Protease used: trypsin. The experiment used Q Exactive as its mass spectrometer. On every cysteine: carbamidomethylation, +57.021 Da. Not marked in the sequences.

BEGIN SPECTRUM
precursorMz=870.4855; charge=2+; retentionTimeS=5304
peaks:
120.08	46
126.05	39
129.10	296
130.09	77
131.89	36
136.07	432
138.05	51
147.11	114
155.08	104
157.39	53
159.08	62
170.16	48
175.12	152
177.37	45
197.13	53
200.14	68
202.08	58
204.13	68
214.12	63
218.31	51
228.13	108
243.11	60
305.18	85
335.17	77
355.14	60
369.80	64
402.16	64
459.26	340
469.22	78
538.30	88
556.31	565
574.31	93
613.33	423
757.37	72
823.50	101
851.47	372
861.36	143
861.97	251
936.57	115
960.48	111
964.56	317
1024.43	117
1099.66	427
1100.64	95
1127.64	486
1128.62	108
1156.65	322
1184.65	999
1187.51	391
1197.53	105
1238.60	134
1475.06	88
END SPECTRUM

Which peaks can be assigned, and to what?
129.10 = y1-H2O, 130.09 = y1-NH3, 136.07 = Imm-Y, 147.11 = y1, 155.08 = internal GP, 159.08 = internal GT, 204.13 = y2, 305.18 = y3, 459.26 = y5, 538.30 = y6-H2O, 556.31 = y6, 613.33 = y7, 851.47 = b7, 861.97 = precursor-NH3(2+), 936.57 = a8, 964.56 = b8, 1127.64 = b9, 1156.65 = a10, 1184.65 = b10

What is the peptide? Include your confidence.
RPWQGILLYGPPGTGK - confident, 99%